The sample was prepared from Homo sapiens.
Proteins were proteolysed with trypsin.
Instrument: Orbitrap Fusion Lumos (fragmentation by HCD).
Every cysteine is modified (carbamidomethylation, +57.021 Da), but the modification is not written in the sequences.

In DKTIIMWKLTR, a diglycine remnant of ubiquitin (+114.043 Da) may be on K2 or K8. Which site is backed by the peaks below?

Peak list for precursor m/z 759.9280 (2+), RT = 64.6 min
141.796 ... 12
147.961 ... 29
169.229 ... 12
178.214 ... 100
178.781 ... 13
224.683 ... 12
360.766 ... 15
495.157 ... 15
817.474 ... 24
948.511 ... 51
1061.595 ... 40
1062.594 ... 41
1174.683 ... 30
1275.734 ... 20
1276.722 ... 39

The location is K8: DKTIIMWK[GG]LTR. When tested against y6+ at 948.511, y7+ at 1061.595 and y8+ at 1174.683, the placement at K8 holds and the placement at K2 does not.

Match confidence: 99%
Assigned peaks: 817.474 [y5+], 948.511 [y6+], 1061.595 [y7+], 1062.594 [y7+ iso1], 1174.683 [y8+], 1275.734 [y9+]